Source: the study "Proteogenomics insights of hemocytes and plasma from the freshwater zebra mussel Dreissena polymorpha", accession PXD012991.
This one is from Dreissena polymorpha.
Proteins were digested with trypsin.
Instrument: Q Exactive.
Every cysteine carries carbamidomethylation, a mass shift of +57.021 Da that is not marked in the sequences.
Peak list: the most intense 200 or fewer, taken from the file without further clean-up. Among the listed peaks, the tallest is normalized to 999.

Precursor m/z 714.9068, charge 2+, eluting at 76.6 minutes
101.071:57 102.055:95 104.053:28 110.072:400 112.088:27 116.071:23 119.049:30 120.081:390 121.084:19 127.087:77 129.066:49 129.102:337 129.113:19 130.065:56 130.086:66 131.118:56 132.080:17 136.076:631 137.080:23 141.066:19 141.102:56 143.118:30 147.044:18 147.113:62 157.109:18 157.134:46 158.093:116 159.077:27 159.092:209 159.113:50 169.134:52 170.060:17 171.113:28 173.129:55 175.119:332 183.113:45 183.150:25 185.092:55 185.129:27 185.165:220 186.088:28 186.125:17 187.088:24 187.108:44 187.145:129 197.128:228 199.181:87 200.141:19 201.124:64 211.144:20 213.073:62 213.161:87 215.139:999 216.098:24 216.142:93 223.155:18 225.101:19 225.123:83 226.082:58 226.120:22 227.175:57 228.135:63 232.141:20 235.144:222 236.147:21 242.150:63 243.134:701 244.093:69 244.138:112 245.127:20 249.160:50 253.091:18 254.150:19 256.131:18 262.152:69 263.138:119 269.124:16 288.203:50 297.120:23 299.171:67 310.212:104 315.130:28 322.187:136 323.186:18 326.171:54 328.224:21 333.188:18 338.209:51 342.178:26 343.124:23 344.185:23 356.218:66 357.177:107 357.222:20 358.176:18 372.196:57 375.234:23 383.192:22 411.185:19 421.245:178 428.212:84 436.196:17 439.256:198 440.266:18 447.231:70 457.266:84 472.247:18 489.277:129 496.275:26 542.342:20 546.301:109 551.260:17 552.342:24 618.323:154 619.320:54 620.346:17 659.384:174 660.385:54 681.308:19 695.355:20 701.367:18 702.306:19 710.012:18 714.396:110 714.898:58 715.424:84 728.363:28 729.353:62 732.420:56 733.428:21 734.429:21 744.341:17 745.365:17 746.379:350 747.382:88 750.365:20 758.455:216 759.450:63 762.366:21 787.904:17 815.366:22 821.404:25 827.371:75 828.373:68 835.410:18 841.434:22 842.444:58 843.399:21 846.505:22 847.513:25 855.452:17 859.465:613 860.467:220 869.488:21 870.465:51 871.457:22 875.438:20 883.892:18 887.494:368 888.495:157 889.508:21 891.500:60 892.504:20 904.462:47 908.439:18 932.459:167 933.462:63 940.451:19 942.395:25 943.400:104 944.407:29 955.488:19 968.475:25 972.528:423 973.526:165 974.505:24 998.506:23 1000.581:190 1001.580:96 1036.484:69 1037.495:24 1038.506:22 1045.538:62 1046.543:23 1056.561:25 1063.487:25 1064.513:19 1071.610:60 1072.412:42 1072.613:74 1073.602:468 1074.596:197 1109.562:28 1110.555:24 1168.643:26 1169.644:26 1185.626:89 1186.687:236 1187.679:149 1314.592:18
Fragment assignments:
175.12 y1
262.15 y2
375.23 y3
489.28 y4
618.32 y5
746.38 y6
859.47 y7
1073.60 y9
1186.69 y10
243.13 b2
356.22 b3
457.27 b4
157.11 y1-H2O
158.09 y1-NH3
245.13 y2-NH3
357.22 y3-H2O
472.25 y4-NH3
728.36 y6-H2O
729.35 y6-NH3
842.44 y7-NH3
1056.56 y9-NH3
1169.64 y10-NH3
225.12 b2-H2O
338.21 b3-H2O
439.26 b4-H2O
552.34 b5-H2O
102.06 a1
215.14 a2
328.22 a3
173.13 internal-LS-CO
183.11 internal-LS-H2O
199.18 internal-II-CO
200.14 internal-NL-CO
201.12 internal-LS
216.10 internal-EN-CO
226.08 internal-EN-H2O
227.18 internal-II
228.14 internal-NL
242.15 internal-LQ
244.09 internal-EN
357.18 internal-ENL
101.07 imm(Q)
112.09 imm(R-NH3)
129.11 imm(R)
216.14 a2 M+1
244.14 b2 M+1
747.38 y6 M+1
860.47 y7 M+1
1074.60 y9 M+1
Candidates:
#1 EIITLLQENLSR, very strong
Modified residues: none | Precursor mass error: +0.5 ppm | Bonds covered: 10 of 11 | From protein: TBC1 domain family member 2B (DPMN_091590, A0A9D4QZD5) | Location: 444-455 | Order not shown by the fragments: E1-I2